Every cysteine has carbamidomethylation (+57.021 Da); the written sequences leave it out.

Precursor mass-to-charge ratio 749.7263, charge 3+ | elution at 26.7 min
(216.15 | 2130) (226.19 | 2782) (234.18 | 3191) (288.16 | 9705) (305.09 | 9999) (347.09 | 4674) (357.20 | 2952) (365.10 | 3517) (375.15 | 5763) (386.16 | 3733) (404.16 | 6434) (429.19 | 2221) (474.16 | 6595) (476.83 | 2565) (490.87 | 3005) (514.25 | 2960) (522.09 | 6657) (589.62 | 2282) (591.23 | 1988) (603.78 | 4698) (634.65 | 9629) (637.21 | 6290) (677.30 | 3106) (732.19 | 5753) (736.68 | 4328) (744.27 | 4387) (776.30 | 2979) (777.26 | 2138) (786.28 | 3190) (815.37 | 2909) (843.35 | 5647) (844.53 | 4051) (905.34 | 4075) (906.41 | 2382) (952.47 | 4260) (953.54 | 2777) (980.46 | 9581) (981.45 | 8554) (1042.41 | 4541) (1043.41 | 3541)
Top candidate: RLATSGVSAHPQHEVYPEIR
Confidence: good
Mods: none
Matched intensity: 42%
Cleavages seen: 8 of 19
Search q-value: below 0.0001
Source protein: Transcriptional regulatory protein DegU (degU, P13800)
Protein positions: 141-160
Species: Bacillus subtilis
What each peak is:
y2 +IR: 288.16
y4 +PE: 514.25
y5 +Y: 677.30
y6 +V: 776.30
y7 +E: 905.34
y8 +H: 1042.41
y10++ +PQ: 634.65
b9: 843.35
b10++ +H: 490.87
b12++ +PQ: 603.78
b14++ +HE: 736.68
b15++ +V: 786.28
a9: 815.37
b10 or b18++: 980.46
y7 isotope: 906.41
y8 isotope: 1043.41

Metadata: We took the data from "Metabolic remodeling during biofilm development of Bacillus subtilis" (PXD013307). The analysed material came from Bacillus subtilis subsp. subtilis NCIB 3610 = ATCC 6051 = DSM 10. Experimental condition: strain: NCIB 3610; material: pellicle biofilm cells; time: 32 h. Proteins were cut into peptides with trypsin. The fragmentation method was HCD. Fragment m/z values are accurate only to about 0.5.